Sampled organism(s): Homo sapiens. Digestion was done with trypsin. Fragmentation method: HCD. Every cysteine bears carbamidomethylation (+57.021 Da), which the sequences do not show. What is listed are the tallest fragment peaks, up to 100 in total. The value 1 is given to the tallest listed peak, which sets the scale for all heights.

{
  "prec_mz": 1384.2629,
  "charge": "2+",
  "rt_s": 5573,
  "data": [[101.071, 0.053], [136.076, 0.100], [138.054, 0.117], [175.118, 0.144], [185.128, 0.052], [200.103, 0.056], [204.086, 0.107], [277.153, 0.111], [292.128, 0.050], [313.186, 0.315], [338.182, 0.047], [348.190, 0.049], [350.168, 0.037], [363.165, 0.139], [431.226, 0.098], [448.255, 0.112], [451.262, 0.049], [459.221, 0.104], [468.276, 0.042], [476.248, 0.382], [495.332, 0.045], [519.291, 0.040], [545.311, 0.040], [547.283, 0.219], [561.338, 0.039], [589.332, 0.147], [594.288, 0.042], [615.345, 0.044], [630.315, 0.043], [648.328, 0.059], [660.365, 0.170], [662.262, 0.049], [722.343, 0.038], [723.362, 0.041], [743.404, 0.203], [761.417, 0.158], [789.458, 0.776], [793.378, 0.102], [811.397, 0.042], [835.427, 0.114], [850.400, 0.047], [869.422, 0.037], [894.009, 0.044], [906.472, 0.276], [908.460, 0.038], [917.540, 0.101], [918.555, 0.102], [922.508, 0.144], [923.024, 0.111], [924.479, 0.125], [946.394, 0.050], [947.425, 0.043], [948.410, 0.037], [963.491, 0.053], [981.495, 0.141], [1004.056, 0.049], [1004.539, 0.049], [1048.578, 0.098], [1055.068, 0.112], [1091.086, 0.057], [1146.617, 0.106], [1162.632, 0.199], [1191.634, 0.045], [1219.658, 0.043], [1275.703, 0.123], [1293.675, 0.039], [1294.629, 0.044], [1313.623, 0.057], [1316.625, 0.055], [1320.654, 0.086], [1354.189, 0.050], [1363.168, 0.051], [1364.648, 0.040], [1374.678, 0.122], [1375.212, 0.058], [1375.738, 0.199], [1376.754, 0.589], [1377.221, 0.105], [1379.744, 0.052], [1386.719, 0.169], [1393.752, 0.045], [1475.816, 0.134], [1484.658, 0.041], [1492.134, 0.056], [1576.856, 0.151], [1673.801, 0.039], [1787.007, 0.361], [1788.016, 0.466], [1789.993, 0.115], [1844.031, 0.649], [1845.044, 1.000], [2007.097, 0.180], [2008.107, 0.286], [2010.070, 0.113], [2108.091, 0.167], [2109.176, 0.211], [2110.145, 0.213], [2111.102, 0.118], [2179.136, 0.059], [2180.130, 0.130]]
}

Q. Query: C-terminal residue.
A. Arginine, written R.

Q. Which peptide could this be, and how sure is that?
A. IAQYLATYGPITVTINMKPLQLYR
Confidence: 99%

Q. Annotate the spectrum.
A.
175.118  y1+
338.182  y2+
451.262  y3+
789.458  y6+
917.540  y7+
1048.578  y8+
1162.632  y9+
1275.703  y10+
1376.754  y11+
1475.816  y12+
1576.856  y13+
1787.007  y15+
894.009  y15++
1844.031  y16+
922.508  y16++
2007.097  y17+
1004.056  y17++
1146.617  y20++
185.128  b2+
313.186  b3+
476.248  b4+
589.332  b5+
660.365  b6+
761.417  b7+
924.479  b8+
981.495  b9+
1191.634  b11+
1219.658  y21-NH3++
459.221  b4-NH3+
743.404  b7-H2O+
906.472  b8-H2O+
963.491  b9-H2O+
448.255  a4+
561.338  a5+
1375.738  precursor-NH3++
200.103  int AQ
277.153  int YL
292.128  int QY
348.190  int YLA
363.165  int AQY
431.226  int YGPI
615.345  int PLQLY
101.071  imm(Q)
136.076  imm(Y)
1788.016  y15+ isotope
1845.044  y16+ isotope
2008.107  y17+ isotope

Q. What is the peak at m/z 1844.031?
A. You are looking at y16+ at m/z 1844.031, which corresponds to the last 16 residues (GPITVTINMKPLQLYR), charge 1+.

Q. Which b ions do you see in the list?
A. b2, b3, b4, b5, b6, b7, b8, b9 and b11.

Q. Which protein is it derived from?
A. Cathepsin W (CTSW, P56202), residues 250 to 273.